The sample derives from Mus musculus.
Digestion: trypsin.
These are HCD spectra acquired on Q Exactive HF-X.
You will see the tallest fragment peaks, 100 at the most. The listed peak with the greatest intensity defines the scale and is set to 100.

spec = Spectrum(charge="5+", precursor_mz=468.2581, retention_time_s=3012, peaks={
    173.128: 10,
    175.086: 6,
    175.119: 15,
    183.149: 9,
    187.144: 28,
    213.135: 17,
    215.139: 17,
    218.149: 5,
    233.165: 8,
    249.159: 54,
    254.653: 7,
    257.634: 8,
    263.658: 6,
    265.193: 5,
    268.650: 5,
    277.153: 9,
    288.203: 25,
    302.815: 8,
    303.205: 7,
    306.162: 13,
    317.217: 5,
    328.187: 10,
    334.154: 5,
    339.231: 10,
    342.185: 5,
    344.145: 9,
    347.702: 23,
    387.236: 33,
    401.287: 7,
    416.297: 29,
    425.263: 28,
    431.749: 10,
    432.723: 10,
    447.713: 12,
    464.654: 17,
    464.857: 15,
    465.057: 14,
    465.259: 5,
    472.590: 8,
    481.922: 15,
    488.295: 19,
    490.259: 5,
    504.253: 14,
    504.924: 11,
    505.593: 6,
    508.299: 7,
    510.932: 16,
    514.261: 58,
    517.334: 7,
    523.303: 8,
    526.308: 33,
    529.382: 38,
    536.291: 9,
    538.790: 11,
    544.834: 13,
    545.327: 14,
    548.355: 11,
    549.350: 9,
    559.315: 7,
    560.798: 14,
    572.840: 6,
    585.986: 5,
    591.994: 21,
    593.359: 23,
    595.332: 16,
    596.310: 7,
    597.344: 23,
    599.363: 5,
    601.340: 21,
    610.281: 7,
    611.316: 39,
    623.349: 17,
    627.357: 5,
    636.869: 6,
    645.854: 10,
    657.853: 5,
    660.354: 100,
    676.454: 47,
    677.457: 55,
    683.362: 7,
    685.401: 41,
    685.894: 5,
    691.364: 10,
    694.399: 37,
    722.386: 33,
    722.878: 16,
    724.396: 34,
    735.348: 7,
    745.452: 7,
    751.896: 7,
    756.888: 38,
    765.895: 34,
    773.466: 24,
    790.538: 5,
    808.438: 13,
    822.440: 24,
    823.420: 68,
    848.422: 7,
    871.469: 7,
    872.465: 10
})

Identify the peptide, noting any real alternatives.
HRELFLSRQFESLPATHIR - 99%

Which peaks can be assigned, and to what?
175.119: y1
288.203: y2
425.263: y3
213.135: y3++
526.308: y4
263.658: y4++
597.344: y5
694.399: y6
347.702: y6++
536.291: b4
268.650: b4++
683.362: b5
342.185: b5++
657.853: b10++
722.386: b11++
481.922: b11+++
765.895: b12++
510.932: b12+++
822.440: b13++
508.299: y4-H2O
254.653: y4-H2O++
756.888: b12-H2O++
464.654: precursor-H2O^5
464.857: precursor-NH3^5
465.057: precursor-NH3^5 13C
465.259: precursor-NH3^5 13C2
Probable second peptide in the scan: IREDPLFIIRK, charge 3, m/z 467.29; its peaks: y3 416.297, b4 514.261, y4 529.382, b5 611.316, y5 676.454, b6 724.396, b7 871.469